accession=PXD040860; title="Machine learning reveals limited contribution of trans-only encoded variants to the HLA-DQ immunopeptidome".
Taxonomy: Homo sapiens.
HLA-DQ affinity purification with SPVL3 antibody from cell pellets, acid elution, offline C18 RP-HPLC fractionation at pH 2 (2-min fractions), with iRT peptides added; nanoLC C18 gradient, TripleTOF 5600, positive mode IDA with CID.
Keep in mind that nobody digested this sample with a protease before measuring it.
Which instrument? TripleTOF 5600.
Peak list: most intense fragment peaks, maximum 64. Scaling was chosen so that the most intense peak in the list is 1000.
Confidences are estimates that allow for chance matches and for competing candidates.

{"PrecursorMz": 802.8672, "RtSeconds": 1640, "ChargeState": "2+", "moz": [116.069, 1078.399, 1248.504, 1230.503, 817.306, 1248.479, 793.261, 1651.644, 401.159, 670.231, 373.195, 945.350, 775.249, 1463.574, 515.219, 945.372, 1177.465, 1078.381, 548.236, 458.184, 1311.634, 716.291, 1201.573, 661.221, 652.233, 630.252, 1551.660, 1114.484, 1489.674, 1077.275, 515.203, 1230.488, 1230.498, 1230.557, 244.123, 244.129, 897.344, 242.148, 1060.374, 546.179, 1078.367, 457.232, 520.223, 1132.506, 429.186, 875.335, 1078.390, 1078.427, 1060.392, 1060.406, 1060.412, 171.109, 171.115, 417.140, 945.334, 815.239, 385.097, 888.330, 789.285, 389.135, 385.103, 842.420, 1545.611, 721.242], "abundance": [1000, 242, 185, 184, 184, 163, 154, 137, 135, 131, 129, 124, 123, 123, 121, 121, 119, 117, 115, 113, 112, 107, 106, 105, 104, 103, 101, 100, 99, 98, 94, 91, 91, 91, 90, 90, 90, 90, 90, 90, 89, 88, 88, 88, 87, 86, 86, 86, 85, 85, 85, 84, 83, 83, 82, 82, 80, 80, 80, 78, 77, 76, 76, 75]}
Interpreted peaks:
116.069: y1
244.129: y3
401.159: b4
515.203: b5
630.252: b6
1078.399: b10
1177.465: b11
1248.504: b12
1489.674: b15
670.231: b7-NH3
817.306: b8-NH3
945.350: b9-H2O
1060.392: b10-H2O
1230.488: b12-H2O
242.148: int. AIG
458.184: int. DIDN
Proposed sequence: GDIDNDGFEDVAIGAP
Assignment confidence: 0.99
Theoretical neutral mass: 1603.7002 Da | Mass error: +12.2 ppm | Share of listed intensity explained: 38% | Cleavages seen: 8 of 15 | Protein: Integrin alpha-4 (ITGA4, P13612) | Organism: Homo sapiens | Precursor neutral mass: 1603.720 Da